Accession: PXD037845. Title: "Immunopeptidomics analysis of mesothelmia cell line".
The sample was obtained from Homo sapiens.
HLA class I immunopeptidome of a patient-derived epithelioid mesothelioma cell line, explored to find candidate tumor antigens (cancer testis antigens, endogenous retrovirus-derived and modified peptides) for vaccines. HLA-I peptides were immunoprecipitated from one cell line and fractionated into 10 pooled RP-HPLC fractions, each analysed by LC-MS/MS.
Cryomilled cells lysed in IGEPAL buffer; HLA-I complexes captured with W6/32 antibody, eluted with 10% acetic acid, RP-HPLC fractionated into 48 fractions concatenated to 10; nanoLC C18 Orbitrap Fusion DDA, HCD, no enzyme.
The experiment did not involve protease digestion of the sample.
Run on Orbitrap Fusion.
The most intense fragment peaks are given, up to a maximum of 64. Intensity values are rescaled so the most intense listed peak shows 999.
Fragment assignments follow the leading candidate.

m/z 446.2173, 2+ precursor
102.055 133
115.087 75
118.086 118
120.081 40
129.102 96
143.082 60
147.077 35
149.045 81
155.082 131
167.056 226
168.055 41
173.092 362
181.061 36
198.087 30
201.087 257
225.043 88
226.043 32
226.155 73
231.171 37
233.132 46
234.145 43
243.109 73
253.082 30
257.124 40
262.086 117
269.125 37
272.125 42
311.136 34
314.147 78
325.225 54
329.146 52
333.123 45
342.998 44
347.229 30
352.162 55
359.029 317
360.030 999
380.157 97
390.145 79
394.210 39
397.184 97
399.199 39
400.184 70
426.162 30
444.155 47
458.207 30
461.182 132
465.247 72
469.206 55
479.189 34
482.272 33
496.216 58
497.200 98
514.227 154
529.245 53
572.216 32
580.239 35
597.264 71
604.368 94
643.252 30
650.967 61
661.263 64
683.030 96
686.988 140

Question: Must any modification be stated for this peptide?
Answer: Yes. What should be reported: oxidation on M7.

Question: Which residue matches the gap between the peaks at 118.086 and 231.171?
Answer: The separation is 113.085, consistent with leucine or isoleucine (L/I) at residue mass 113.084.

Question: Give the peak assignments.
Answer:
y1 118.086
y2 231.171
b2 201.087
b3 272.125
b4 329.146
b5 400.184
b6 514.227
b7 661.263
b4-H2O 311.136
b6-H2O 496.216
b6-NH3 497.200
b7-CH4SO 597.264
b7-H2O 643.252
a2 173.092
internal-GAN 243.109
internal-AGAN 314.147
internal-ANM[+15.9949] 333.123
internal-GANM[+15.9949] 390.145
immonium E 102.055

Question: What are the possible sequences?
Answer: AEAGANM[+15.9949]IV
Probability: 99%
Other possibilities: nothing close

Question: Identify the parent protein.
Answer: Ribulose-phosphate 3-epimerase (RPE, Q96AT9), residues 187 to 195.

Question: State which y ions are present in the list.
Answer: y1 and y2.

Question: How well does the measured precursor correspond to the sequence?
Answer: The deviation from the calculated m/z of 446.2157 is +3.7 ppm.

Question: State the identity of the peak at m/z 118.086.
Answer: m/z 118.086 is labelled y1, which refers to the last residue (V), charge 1+.